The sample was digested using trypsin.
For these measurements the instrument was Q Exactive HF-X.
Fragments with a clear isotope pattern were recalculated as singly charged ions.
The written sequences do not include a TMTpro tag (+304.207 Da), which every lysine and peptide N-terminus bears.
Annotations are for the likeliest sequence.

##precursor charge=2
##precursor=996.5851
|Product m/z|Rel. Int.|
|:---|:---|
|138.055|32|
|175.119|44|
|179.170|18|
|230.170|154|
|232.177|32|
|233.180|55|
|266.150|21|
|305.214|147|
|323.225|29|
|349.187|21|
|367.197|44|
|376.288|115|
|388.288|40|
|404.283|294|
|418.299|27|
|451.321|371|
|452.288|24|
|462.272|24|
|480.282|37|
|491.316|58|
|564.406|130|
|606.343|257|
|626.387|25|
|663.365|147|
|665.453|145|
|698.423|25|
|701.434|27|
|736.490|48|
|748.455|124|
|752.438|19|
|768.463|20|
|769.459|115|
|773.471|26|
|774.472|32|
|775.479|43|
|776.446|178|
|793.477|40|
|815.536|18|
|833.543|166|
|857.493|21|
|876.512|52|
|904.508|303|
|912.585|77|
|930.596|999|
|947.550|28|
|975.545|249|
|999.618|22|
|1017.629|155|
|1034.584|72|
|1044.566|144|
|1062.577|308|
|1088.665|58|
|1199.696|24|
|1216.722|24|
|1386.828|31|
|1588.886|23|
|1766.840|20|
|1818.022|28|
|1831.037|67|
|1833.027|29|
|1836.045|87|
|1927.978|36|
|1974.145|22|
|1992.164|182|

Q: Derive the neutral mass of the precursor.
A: 1991.156 Da. Working: subtract the proton mass 1.00728 from the m/z, then multiply by 2.

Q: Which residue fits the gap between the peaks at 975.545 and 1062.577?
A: The gap comes to 87.032. The residue that fits is serine (S), residue mass 87.032.

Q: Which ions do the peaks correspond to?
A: 266.15 internal PPA, 305.21 intact tag, 367.20 internal PPAT, 376.29 a1+, 404.28 b1+, 451.32 y1+, 480.28 internal PPATL, 491.32 b2+, 564.41 y2+, 606.34 b3+, 663.37 b4+, 665.45 y3+, 736.49 y4+, 748.46 a5+, 776.45 b5+, 815.54 y5-H2O+, 833.54 y5+, 876.51 a6+, 904.51 b6+, 912.59 y6-H2O+, 930.60 y6+, 947.55 a7+, 975.55 b7+, 999.62 y7-H2O+, 1017.63 y7+, 1034.58 a8+, 1044.57 b8-H2O+, 1062.58 b8+, 1088.67 y8+, 1199.70 y9-NH3+, 1216.72 y9+, 1386.83 y11+, 1588.89 y13+, 1992.16 p+

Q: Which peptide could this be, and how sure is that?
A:
* VSDGLQASPPATLK, probability 0.99

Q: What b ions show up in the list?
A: b1, b2, b3, b4, b5, b6, b7 and b8.

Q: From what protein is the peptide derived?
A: Chondroitin sulfate proteoglycan 4 (CSPG4, Q6UVK1), residues 642 to 655.

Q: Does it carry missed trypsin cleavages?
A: It has none.